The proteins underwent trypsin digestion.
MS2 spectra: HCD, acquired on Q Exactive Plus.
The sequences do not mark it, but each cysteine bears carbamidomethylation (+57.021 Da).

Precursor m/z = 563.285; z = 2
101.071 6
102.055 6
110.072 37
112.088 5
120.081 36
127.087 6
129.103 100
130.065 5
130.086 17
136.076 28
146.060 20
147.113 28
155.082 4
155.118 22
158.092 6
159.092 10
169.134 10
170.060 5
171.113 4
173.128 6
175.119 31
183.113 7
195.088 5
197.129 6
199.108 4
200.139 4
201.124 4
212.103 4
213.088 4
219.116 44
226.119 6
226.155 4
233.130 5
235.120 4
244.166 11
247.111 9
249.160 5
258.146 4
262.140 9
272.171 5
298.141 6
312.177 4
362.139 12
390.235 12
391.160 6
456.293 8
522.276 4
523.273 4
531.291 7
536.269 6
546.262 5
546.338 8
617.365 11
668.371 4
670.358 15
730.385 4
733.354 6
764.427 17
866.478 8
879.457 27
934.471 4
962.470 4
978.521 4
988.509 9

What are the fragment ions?
y1 +K: 147.113
y2 +D: 262.140
y3 +K: 390.235
y6 +AGV: 617.365
y7 +F: 764.427
y8 +D: 879.457
y9 +V: 978.521
b2 +M(ox)V: 247.111
b3 +D: 362.139
y1-H2O: 129.103
y1-NH3: 130.086
b2-CH4SO: 183.113
b3-CH4SO: 298.141
a2: 219.116
int DFAG: 391.160
imm(F): 120.081

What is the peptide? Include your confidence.
* M(ox)VDFAGVKDK	0.99

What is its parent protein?
Catechol O-methyltransferase (COMT, P21964), residues 152 to 161.

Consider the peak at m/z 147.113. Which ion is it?
You are looking at y1 at m/z 147.113, which corresponds to the last residue (K), charge 1+.

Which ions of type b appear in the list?
b2 and b3.